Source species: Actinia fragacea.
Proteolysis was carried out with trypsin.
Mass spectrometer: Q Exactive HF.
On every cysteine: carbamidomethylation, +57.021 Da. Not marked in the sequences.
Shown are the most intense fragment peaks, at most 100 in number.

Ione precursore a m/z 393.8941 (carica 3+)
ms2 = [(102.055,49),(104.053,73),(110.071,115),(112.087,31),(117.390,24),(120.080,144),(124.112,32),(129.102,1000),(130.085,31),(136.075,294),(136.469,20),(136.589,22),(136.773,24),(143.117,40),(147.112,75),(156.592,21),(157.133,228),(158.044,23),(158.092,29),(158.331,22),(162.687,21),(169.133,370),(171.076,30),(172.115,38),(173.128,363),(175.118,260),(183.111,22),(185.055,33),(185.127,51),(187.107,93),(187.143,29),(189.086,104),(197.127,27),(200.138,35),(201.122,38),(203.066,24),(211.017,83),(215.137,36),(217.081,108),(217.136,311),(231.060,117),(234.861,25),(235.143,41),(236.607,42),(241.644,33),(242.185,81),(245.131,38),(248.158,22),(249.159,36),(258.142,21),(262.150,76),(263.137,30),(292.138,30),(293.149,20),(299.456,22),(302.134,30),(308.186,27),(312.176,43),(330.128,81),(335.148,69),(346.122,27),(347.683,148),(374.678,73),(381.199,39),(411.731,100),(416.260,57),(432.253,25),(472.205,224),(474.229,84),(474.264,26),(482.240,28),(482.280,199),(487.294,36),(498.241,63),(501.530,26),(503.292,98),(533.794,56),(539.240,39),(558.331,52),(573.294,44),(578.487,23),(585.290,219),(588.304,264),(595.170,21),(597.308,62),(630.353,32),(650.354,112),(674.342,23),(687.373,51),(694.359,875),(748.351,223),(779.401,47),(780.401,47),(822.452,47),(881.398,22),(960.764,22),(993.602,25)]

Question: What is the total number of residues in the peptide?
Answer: 10 residues long.

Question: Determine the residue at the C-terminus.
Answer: Arginine [R].

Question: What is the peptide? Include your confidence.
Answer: LMIKPDAVHR
Reliability: 99%
Lower-ranked matches: none found

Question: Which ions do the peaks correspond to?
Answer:
y6 694.359
a2 217.136
y1 175.118
y4 482.280
y6 2+ 347.683
imm. H 110.071
y7 2+ 411.731
imm. M 104.053
y5 597.308
y9 2+ 533.794
y7 822.452
y2 312.176
b4-NH3 2+ 235.143
b2 245.131
y4 2+ 241.644
imm. R-NH3 112.087
y1-NH3 158.092
y2 2+ 156.592

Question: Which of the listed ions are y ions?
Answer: y1, y2, y4, y5, y6, y7 and y9.